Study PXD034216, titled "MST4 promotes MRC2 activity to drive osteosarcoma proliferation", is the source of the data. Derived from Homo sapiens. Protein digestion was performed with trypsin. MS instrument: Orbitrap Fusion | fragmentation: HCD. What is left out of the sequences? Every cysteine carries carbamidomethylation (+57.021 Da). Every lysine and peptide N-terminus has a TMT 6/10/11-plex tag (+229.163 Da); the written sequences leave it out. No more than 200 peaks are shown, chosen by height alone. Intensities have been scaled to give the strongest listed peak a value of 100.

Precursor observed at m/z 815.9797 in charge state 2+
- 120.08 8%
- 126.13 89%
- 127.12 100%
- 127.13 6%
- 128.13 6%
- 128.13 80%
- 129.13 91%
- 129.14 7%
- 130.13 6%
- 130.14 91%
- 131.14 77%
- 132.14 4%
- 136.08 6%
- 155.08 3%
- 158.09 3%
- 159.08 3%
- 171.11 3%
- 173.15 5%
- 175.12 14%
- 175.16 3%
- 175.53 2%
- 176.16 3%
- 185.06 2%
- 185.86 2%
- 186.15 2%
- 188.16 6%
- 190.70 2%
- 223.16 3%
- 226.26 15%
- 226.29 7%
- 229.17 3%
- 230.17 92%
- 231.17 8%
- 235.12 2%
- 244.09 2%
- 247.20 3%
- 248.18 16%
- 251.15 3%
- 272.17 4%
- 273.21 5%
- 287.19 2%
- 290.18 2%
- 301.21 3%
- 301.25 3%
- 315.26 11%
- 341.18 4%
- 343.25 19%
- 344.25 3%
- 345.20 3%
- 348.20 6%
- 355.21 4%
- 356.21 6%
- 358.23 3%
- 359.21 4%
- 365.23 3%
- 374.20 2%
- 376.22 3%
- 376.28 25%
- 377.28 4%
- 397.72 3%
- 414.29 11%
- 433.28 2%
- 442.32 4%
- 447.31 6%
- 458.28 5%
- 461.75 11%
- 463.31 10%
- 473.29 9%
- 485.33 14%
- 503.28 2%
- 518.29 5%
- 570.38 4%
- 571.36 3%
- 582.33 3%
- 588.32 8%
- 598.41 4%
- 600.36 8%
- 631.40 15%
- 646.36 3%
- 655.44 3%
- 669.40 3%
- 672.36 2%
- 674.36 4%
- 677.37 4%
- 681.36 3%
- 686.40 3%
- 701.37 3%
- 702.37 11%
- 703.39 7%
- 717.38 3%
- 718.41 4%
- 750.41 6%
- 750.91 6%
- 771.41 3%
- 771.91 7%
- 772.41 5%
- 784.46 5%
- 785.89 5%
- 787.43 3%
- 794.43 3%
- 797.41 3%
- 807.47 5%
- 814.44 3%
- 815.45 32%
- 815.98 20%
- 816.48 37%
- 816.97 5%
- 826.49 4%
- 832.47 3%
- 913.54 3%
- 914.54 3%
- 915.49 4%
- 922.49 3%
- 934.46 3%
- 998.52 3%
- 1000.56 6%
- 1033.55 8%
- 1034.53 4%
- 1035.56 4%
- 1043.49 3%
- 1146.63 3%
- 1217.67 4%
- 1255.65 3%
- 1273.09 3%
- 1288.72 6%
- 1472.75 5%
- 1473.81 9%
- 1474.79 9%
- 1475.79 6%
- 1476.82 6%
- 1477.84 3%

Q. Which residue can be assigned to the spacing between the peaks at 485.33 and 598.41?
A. A difference of 113.08 is observed; it matches leucine or isoleucine (L/I), residue mass 113.08.

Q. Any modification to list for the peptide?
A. No, there is none to report.

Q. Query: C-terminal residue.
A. Lysine [K].

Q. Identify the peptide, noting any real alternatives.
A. LAALGGNSSPSAK (confident)

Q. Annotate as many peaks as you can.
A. tag reporter (126.13); tag reporter (127.12); tag reporter (127.13); tag reporter (128.13); tag reporter (128.13); tag reporter (129.13); tag reporter (129.14); tag reporter (130.13); tag reporter (130.14); tag reporter (131.14); tag reporter isotope (132.14); tag ion (230.17); tag ion isotope (231.17); a1+ (315.26); b1+ (343.25); b1+ isotope (344.25); y1+ (376.28); y1+ isotope (377.28); b2+ (414.29); y2+ (447.31); b3+ (485.33); b4+ (598.41); y4+ (631.40); b5+ (655.44); parent-NH3++ (807.47); parent++ (815.98); parent++ isotope (816.48); b7+ (826.49); b8+ (913.54); b9+ (1000.56); y9+ (1033.55); y10+ (1146.63); y11+ (1217.67); y12+ (1288.72)

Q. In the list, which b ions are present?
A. b1, b2, b3, b4, b5, b7, b8 and b9.

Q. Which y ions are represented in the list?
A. y1, y2, y4, y9, y10, y11 and y12.

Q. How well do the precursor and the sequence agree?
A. The calculated m/z comes out at 815.9801, for an error of -0.4 ppm.

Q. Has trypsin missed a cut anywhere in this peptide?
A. None were missed.